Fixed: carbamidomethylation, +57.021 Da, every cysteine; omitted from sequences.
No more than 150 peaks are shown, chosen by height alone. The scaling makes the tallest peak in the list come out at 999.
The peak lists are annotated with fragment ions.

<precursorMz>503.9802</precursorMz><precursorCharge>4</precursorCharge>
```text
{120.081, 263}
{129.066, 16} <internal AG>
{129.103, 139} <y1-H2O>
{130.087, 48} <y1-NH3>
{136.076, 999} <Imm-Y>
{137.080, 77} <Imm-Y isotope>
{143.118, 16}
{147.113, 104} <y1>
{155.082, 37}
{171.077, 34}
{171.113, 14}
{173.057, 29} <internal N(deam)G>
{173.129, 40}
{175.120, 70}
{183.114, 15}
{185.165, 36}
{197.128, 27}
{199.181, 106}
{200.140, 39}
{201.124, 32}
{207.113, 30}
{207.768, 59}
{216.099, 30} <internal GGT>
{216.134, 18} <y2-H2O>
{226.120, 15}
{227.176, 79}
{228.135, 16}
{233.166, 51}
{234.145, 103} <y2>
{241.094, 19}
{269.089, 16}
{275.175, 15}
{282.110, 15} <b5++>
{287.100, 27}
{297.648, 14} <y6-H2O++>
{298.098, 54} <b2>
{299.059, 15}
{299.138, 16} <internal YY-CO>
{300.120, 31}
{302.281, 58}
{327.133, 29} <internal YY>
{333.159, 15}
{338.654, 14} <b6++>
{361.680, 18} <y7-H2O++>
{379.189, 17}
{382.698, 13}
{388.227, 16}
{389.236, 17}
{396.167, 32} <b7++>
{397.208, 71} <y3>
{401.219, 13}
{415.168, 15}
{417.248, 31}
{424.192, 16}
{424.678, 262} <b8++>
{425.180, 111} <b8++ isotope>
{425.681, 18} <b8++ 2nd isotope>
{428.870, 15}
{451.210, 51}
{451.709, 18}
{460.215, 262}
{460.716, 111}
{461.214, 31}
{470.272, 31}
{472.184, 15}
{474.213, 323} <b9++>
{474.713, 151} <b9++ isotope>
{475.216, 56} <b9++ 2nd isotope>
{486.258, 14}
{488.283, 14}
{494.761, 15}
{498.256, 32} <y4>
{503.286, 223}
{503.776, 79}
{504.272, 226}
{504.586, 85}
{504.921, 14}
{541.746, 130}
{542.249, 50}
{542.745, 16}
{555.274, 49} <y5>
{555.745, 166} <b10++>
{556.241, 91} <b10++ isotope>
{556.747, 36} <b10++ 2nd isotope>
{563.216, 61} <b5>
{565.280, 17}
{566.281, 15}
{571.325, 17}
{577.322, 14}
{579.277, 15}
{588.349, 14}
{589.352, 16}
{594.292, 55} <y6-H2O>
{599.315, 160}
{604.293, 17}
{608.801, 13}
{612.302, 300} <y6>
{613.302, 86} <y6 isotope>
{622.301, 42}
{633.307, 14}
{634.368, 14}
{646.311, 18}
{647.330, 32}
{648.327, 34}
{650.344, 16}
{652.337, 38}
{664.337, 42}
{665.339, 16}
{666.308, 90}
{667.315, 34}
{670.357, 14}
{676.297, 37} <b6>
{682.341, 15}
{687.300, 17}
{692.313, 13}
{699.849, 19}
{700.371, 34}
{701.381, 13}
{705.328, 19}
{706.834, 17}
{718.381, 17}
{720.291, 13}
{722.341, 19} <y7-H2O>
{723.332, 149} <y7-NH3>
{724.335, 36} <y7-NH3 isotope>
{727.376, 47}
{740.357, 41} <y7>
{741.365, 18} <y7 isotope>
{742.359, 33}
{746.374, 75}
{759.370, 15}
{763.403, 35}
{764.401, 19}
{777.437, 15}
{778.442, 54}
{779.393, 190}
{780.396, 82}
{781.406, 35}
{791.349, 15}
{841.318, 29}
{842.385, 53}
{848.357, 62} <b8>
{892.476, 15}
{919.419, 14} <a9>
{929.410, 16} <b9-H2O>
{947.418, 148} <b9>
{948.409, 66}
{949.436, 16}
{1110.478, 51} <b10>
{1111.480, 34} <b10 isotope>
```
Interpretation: CHAGHLN(deam)GVYYQGGTYSK
Posterior probability: 0.98
Modifications: deamidation on N7
Molecular formula: C88H125N25O28S
Precursor mass error: +3.5 ppm
Matched intensity: 49%
Bonds covered: 14 of 17
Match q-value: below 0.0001
Source protein: Fibrinogen gamma chain (FGG, P02679)
Measured neutral mass: 2011.892 Da

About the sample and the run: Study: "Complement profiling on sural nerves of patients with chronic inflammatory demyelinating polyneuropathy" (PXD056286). The origin of the sample is Homo sapiens. The sample: material: sural nerve. Digestion of the proteins employed trypsin. Instrument used: Q Exactive HF. Fragmentation used: HCD.